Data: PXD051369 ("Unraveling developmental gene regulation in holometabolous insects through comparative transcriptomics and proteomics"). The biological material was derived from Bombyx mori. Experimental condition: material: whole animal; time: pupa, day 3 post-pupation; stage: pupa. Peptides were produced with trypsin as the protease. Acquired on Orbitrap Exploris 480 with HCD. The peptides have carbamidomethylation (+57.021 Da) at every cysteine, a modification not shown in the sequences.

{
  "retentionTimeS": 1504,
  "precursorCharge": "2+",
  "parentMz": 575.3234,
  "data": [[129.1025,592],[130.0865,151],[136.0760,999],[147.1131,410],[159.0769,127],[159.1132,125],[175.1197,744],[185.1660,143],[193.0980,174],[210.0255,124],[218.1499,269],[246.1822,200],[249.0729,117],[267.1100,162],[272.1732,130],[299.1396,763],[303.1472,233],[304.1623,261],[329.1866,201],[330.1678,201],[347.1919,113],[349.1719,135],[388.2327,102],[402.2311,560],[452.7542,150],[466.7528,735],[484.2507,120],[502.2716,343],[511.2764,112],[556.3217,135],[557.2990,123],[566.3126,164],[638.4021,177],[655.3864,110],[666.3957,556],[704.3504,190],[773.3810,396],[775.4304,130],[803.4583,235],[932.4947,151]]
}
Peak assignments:
- 147.1131: y1+ +K
- 218.1499: y2+ +A
- 347.1919: y3+ +E
- 484.2507: y4+ +H
- 666.3957: b6+
- 803.4583: b7+ +H
- 402.2311: b7++
- 932.4947: b8+ +E
- 466.7528: b8++
- 502.2716: b9++ +A
- 129.1025: y1-H2O+
- 130.0865: y1-NH3+
- 329.1866: y3-H2O+
- 330.1678: y3-NH3+
- 638.4021: a6+
- 566.3126: p-H2O++
Suggested sequence: RVPEAIHEAK 90%
PTMs: none; Elemental formula: C50H84N16O15; Precursor mass error: +1.8 ppm; Bond coverage: 4 of 9; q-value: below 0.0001; Protein: Glyoxylate reductase/hydroxypyruvate reductase (733128, Q1HPN4); Protein positions: 147-156; Organism: Bombyx mori; Neutral mass: 1148.632 Da; Order not fixed by the main ion series: R1-I6